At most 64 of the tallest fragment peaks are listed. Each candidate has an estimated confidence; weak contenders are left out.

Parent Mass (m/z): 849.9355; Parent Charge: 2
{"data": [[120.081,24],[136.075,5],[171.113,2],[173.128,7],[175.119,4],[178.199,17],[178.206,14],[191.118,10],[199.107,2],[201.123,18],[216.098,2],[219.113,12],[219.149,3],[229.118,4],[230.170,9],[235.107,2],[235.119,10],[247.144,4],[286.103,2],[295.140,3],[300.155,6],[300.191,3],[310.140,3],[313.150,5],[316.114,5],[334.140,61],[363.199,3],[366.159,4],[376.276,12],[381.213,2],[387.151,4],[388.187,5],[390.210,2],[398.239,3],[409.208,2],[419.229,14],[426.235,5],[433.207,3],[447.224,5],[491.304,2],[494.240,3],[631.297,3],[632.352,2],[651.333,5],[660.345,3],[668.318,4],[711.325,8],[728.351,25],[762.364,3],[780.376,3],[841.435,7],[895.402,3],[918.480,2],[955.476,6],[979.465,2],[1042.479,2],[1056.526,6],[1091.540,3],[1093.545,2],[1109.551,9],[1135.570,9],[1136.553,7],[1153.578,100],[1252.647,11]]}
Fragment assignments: 175.119 y(1); 363.199 y(3); 494.240 y(4); 631.297 y(5); 728.351 y(6); 841.435 y(7); 955.476 y(8); 1056.526 y(9); 1153.578 y(10); 1252.647 y(11); 219.113 b(2); 334.140 b(3); 447.224 b(4); 711.325 y(6)-17; 1135.570 y(10)-18; 1136.553 y(10)-17; 191.118 a(2); 419.229 a(4); 171.113 internal PT-28; 199.107 internal PT; 201.123 internal DI-28; 216.098 internal TN; 229.118 internal DI; 235.119 internal PH; 295.140 internal PTN-18; 300.155 internal ADI; 313.150 internal PTN; 366.159 internal PHM; 426.235 internal PTNL; 660.345 internal PTNLPH; 120.081 imm(F)
Interpretation: FADIVPTNLPHMTSR
Confidence: firm
Also possible: none
PTMs: none
Formula: C75H119N21O22S
Backbone bonds with an ion: 12 of 14
Source protein: Cytochrome P450 2D26 (Cyp2d26, Q8CIM7)
Position in protein: 369-383
Species: Mus musculus

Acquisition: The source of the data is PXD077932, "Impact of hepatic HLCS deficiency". Source species: Mus musculus. Enzyme: trypsin. Mass spectrometer Orbitrap Fusion Lumos, fragmentation HCD.